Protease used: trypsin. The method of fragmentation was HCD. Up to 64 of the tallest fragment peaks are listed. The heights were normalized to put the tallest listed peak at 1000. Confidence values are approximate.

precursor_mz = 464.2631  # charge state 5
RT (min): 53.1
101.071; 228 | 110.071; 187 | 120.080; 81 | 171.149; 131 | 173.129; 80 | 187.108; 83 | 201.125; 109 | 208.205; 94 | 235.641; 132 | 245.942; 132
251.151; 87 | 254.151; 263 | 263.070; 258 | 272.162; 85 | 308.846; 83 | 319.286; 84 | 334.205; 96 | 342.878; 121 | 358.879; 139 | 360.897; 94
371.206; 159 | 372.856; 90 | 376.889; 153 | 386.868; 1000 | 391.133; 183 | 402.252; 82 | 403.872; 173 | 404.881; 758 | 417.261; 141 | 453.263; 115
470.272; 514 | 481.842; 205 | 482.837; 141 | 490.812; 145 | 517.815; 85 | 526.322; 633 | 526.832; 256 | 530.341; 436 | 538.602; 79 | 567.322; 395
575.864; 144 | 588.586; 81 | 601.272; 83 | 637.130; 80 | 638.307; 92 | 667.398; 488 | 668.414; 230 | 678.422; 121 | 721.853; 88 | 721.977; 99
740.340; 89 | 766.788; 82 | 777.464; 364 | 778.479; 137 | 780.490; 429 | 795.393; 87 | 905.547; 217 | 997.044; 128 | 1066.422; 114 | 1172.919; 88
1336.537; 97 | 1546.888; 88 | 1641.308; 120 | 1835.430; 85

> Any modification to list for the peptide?
Yes, the peptide has oxidation on M9.

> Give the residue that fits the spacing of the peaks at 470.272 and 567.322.
It works out to 97.050, which fits proline (P) (residue mass 97.053).

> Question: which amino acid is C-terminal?
Residue: lysine (K).

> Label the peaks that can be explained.
imm. Q = 101.071, imm. H = 110.071, a2 = 171.149, b4++ = 235.641, int. ASI-H2O = 254.151, int. ASI = 272.162, y5++ = 334.205, int. VRD = 371.206, int. QM[+15.9949]D = 391.133, y3 = 417.261, b8++ = 453.263, b4 = 470.272, y8++ = 490.812, y9-NH3++ = 517.815, y9++ = 526.322, y4 = 530.341, b5 = 567.322, y10++ = 575.864, y5 = 667.398, b7 = 777.464, y6 = 780.490

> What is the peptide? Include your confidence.
VVRDPPLQM[+15.9949]DVASILHLNRK [0.99]

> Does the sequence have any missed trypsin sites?
The peptide has 2, after R3 and R19.

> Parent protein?
Pappalysin-1 (PAPPA, Q13219), residues 888 to 907.

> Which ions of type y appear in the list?
y3, y4, y5, y6, y8, y9 and y10.